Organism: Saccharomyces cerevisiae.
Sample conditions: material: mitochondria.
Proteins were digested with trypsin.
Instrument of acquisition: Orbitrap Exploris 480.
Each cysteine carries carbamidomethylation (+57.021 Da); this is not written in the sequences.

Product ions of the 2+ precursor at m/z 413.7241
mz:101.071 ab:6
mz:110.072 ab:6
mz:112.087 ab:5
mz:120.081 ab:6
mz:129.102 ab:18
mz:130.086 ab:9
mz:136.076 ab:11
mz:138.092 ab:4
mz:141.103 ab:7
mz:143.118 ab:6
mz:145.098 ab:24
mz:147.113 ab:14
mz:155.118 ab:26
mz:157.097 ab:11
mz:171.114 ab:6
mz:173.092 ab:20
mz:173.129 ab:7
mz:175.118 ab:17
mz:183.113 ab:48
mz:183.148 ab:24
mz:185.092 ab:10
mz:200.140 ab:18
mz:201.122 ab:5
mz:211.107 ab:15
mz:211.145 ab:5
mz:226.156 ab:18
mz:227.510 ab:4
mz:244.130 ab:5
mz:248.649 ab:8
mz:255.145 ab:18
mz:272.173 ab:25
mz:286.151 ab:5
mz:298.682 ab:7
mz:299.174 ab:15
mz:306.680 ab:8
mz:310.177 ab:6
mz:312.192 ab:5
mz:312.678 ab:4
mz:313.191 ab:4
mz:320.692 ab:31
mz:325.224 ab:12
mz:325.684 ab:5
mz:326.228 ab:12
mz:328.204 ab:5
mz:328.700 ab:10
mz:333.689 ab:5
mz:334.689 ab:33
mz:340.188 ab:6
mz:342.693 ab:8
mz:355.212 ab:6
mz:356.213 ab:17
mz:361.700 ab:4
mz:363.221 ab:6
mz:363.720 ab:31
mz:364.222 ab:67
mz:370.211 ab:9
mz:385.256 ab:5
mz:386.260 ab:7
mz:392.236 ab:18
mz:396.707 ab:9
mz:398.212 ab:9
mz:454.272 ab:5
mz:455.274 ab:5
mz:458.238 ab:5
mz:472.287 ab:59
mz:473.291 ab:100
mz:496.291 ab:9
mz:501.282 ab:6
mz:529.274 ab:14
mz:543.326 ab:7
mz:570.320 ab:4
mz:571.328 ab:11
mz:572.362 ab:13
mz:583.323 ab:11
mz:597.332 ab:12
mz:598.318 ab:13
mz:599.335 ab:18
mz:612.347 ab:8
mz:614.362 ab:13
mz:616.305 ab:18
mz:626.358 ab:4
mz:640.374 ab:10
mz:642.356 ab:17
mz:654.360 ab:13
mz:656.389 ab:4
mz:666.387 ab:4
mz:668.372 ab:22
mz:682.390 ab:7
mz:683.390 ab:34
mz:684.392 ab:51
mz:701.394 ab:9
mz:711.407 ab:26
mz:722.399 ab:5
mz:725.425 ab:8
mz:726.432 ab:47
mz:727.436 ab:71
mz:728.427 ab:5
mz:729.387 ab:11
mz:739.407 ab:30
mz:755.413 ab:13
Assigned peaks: 112.087 Imm-R-NH3, 145.098 a(2), 173.092 b(2), 175.118 y(1), 244.130 b(3), 248.649 y(4)^2+, 286.151 y(2), 496.291 y(4), 583.323 y(5), 654.360 y(6)
Putative peptide: TAASPIE[-18.0106]R (toss-up)